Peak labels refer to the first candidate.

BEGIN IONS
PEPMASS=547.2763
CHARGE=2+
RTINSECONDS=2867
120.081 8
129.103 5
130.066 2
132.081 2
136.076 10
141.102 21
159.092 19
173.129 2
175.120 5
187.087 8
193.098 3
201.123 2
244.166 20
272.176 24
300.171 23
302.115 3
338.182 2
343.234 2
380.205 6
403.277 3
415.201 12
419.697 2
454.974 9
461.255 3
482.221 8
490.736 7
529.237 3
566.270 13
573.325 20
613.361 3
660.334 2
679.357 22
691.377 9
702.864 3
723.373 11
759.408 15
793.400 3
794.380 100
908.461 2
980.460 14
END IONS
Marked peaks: y(1) +R at 175.120; y(2) +Y at 338.182; y(4) +NN at 566.270; y(5) +L at 679.357; y(6) +N[+0.9840] at 794.380; y(7) +W at 980.460; y(7) 2+ at 490.736; b(2) +LW at 300.171; b(3) +N[+0.9840] at 415.201; y(7)-NH3 2+ at 482.221; a(2) at 272.176; int WN[+0.9840] at 302.115; immonium Y at 136.076; immonium W at 159.092
ID: LWN[+0.9840]LNNYR - confident
Molecular formula: C50H72N14O14; Error: +2.6 ppm; Bonds covered: 6 of 7; Taxon: Homo sapiens; Observed mass: 1092.538 Da; Stretches of unproven order: none

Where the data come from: Taxonomy: Homo sapiens. Protease: trypsin. How were the ions fragmented? By HCD.